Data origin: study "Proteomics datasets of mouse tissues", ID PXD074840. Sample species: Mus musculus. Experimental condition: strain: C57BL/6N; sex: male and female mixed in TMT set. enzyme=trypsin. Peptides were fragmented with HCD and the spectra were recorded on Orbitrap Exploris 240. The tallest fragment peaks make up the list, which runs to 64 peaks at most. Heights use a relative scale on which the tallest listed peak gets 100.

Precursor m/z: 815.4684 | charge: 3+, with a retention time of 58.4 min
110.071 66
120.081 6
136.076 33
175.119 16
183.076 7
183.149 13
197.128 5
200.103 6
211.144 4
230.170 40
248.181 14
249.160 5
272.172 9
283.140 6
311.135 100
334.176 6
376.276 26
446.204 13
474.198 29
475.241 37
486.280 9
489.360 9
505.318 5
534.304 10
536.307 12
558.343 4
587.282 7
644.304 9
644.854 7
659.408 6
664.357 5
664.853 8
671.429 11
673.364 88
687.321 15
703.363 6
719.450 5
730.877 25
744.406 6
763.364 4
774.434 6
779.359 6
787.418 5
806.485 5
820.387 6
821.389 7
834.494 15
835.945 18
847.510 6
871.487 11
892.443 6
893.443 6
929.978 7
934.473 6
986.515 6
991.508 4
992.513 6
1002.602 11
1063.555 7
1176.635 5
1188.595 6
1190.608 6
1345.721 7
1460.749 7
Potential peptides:
1. [+229.1629]-QSLIYHVASQQIQTLEK[+229.1629] (very strong)
Modifications: a TMT 6/10/11-plex tag on the N-terminus and a TMT 6/10/11-plex tag on K17
Chemical formula: C104[13C]8H184N26[15N]2O32
Theoretical neutral mass: 2443.3841 Da
Mass error: -0.3 ppm
Intensity explained: 25%
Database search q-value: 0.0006
Source protein: Glycine N-acyltransferase-like protein Keg1 (Keg1, Q9DCY0)
Location: 239-255
Organism: Mus musculus
Precursor neutral mass: 2443.383 Da
Fragment assignments: 110.07 = immonium H, 136.08 = immonium Y, 230.17 = cleaved tag, 376.28 = y(1), 486.28 = b(6)^2, 505.32 = y(2), 558.34 = b(3), 671.43 = b(4), 719.45 = y(4), 834.49 = b(5), 847.51 = y(5)